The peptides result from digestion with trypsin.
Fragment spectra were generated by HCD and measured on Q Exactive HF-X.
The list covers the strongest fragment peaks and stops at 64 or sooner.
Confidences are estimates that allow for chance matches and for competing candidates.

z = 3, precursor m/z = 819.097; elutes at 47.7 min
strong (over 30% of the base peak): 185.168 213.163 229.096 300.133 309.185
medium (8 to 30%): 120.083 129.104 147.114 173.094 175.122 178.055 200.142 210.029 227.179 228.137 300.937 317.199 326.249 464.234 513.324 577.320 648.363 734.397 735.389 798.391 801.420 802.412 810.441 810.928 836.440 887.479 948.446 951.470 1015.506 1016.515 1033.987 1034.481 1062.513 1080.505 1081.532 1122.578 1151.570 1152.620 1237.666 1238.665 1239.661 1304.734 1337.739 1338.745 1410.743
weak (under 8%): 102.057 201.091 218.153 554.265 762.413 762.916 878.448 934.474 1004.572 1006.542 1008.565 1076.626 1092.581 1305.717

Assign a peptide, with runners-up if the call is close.
VIITPHIGGSTVEAEDTSALM[Oxidation]AAR
Estimated confidence: 99%

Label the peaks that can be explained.
y(1) (175.12); y(3) (317.20); y(4) (464.23); y(5) (577.32); y(6) (648.36); y(7) (735.39); y(8) (836.44); y(9) (951.47); y(10) (1080.51); b(2) (213.16); b(3) (326.25); b(11) (1076.63); b(13) (1304.73); y(5)-CH4SO (513.32); y(10)-CH4SO (1016.52); b(16)-H2O^2 (801.42); a(2) (185.17); IGG internal (228.14); Imm-E (102.06)

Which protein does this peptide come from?
D-3-phosphoglycerate dehydrogenase (KII88_03670, A0AB35FYQ2, Leuconostoc gelidum), residues 264 to 287; number of other genes with the same peptide: 2.